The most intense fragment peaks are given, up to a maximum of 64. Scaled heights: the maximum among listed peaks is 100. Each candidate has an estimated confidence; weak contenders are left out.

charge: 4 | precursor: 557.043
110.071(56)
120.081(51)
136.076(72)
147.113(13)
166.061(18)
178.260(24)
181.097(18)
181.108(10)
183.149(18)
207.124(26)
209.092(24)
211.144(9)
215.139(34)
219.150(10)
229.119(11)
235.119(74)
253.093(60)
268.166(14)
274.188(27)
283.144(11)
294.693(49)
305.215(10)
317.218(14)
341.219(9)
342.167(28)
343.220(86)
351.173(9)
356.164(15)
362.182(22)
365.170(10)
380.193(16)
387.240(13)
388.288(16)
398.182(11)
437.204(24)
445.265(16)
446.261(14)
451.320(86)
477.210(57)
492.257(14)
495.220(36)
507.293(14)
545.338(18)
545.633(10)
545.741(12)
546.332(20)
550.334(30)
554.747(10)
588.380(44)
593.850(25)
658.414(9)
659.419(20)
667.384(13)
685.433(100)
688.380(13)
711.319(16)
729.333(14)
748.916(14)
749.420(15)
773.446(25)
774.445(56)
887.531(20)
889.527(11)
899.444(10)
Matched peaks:
451.320 y(1)
588.380 y(2)
294.693 y(2) 2+
685.433 y(3)
343.220 y(3) 2+
889.527 y(5)
445.265 y(5) 2+
550.334 y(7) 2+
593.850 y(8) 2+
667.384 y(9) 2+
748.916 y(10) 2+
380.193 b(3)
495.220 b(4)
729.333 b(6)
365.170 b(6) 2+
362.182 b(3)-H2O
477.210 b(4)-H2O
711.319 b(6)-H2O
356.164 b(6)-H2O 2+
554.747 b(9)-H2O 2+
215.139 a(2)
183.149 int PI-CO
207.124 int PH-CO
211.144 int PI
235.119 int PH
253.093 int HD
268.166 int PIG
398.182 int PHY
110.071 immonium H
120.081 immonium F
136.076 immonium Y
305.215 whole tag
749.420 y(10) 2+ isotope
Hits:
1. ELHDPHYFSPIGFPHK[TMTpro] (confidence 99%)
Elemental formula: C100[13C]7H150N24[15N]2O26; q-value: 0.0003; Protein: Clusterin (Clu, Q06890); Organism: Mus musculus; Measured neutral mass: 2224.143 Da

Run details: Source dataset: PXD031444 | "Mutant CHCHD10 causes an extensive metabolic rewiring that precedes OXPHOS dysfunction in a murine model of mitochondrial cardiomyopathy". Sample organism: Mus musculus. Sample details: material: heart. The sample was digested using trypsin. Acquisition details: instrument Orbitrap Fusion Lumos, fragmentation HCD.